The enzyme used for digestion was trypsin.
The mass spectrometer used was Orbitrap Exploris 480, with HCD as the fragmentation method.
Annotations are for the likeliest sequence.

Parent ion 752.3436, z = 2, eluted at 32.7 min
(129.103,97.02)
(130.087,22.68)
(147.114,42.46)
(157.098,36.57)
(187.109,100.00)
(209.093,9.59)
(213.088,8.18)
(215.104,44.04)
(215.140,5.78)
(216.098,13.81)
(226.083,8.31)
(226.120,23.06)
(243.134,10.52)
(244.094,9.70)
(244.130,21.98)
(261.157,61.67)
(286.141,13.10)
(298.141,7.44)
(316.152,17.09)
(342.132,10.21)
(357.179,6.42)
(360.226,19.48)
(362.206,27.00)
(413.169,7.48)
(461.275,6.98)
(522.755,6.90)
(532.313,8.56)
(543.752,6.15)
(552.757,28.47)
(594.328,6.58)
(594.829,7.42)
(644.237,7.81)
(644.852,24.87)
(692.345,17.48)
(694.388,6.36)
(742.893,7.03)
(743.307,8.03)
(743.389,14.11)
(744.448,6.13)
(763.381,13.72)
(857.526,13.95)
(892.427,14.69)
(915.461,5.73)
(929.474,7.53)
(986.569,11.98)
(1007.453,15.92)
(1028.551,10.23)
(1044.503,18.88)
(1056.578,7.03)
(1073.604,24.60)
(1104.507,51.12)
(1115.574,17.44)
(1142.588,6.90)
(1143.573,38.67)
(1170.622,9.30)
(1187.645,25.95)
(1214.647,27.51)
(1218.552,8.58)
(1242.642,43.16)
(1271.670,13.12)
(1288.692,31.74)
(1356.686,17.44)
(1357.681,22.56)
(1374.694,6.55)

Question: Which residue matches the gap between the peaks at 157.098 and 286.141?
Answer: The difference is 129.043, which corresponds to glutamate (E), residue mass 129.043.

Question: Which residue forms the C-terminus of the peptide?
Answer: K = lysine.

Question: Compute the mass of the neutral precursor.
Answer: 1502.673 Da = 2 × (m/z − 1.00728).

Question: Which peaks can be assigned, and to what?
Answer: 147.114 y1 +K, 362.206 y3 +SQ, 461.275 y4 +V, 532.313 y5 +A, 692.345 y6 +C[+57.0215], 763.381 y7 +A, 892.427 y8 +E, 1007.453 y9 +D, 1104.507 y10 +P, 552.757 y10(2+), 1218.552 y11 +N, 157.098 b1 +[+43.0058]-L, 286.141 b2 +E, 130.087 y1-NH3, 543.752 y10-H2O(2+), 129.103 a1, 342.132 int(PDE), 413.169 int(PDEA), 644.237 int(PDEAC[+57.0215]A)

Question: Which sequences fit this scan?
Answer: [+43.0058]-LENPDEAC[+57.0215]AVSQK
Confidence in the match: 85%
Alternative assignments: none of these 15%

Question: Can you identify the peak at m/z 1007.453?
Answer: The signal at m/z 1007.453 is annotated y9: the last 9 residues (DEACAVSQK), charge 1+.

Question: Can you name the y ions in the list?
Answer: y1, y3, y4, y5, y6, y7, y8, y9, y10 and y11.